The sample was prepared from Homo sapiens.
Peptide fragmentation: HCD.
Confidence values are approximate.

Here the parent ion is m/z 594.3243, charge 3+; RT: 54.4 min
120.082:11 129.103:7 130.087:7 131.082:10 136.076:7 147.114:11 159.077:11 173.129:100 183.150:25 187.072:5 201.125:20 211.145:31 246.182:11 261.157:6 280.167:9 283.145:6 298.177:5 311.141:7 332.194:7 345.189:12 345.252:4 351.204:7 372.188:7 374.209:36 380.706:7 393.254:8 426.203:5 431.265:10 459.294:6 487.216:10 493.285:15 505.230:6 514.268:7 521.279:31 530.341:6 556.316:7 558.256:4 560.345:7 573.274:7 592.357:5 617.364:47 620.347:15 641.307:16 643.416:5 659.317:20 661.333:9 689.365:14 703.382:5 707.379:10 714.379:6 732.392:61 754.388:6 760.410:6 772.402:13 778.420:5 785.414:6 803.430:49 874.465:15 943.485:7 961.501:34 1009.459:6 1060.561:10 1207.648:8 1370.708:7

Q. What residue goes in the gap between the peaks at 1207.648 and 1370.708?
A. A residue mass of 163.063, that of tyrosine (Y), matches the observed gap of 163.060.

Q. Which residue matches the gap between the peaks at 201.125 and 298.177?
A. For a gap of 97.052, the match is proline (P), with residue mass 97.053.

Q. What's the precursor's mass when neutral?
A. Taking the proton mass 1.00728 off the m/z and then multiplying by 3 gives 1779.951 Da.

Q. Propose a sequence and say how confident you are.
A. SLPLYFVSAADGTNVVK
How sure: confident, 99%
Lower-ranked matches: none close

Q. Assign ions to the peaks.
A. 120.082 = Imm-F | 129.103 = y1-H2O | 130.087 = y1-NH3 | 131.082 = int. SA-CO | 136.076 = Imm-Y | 147.114 = y1 | 159.077 = int. SA | 173.129 = y3(2+) | 183.150 = int. LP-CO | 187.072 = int. AD | 201.125 = b2 | 211.145 = int. LP | 246.182 = y2 | 280.167 = b3-H2O | 283.145 = int. YF-CO | 298.177 = b3 | 311.141 = int. YF | 345.252 = y3 | 372.188 = int. GTNV | 374.209 = int. PLY | 393.254 = b4-H2O | 459.294 = y4 | 521.279 = int. PLYF | 556.316 = b5-H2O | 560.345 = y5 | 617.364 = y6 | 620.347 = int. PLYFV | 703.382 = b6-H2O | 707.379 = int. PLYFVS | 714.379 = y7-H2O | 732.392 = y7 | 785.414 = y8-H2O | 803.430 = y8 | 874.465 = y9 | 943.485 = y10-H2O | 961.501 = y10 | 1060.561 = y11 | 1207.648 = y12 | 1370.708 = y13

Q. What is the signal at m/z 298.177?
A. Identity of m/z 298.177: b3 - the first 3 residues (SLP), charge 1+.

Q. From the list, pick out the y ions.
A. y1, y2, y3, y4, y5, y6, y7, y8, y9, y10, y11, y12 and y13.

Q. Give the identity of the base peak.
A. You are looking at y3(2+) at m/z 173.129, which corresponds to the last 3 residues (VVK), charge 2+.

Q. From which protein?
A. Rab-like protein 2A (RABL2A, Q9UBK7), residues 152 to 168; the same sequence is also encoded elsewhere (other genes: 1).